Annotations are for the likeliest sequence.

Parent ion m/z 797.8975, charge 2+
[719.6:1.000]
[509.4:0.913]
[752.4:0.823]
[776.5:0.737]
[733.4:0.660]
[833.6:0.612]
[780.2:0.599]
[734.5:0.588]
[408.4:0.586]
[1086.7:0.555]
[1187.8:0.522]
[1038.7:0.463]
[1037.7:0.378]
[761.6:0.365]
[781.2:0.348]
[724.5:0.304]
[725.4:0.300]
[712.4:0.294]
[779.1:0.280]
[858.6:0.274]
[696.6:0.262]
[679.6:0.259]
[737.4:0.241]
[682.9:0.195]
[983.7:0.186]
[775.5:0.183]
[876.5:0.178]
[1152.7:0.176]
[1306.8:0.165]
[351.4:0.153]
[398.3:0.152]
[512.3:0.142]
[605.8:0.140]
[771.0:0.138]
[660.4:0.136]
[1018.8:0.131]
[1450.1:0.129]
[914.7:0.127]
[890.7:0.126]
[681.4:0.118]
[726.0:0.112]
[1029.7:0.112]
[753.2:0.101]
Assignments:
y3 +FGK: 351.4
y4 +G: 408.4
y5 +T: 509.4
y7 +PI: 719.6
y8 +N: 833.6
y9 +K(+57.02): 1018.8
y12 +AGC(+57.02): 1306.8
b7: 876.5
b9 +PI: 1086.7
b10 +T: 1187.8
b12(2+) +GF: 696.6
b7-H2O: 858.6
ID: KC(+57.02)AGC(+57.02)K(+57.02)NPITGFGK
ID confidence: 75%
Measured neutral mass: 1593.780 Da

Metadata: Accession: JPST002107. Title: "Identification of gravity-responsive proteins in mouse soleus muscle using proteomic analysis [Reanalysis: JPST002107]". In terms of species, the sample is from Mus musculus. Conditions of this sample: strain: C57BL/6J; material: soleus muscle; treatment: spaceflight. The proteins had been digested by trypsin. Acquisition instrument: LTQ Orbitrap Elite. Fragments were measured at unit resolution, so match them within 0.5 m/z.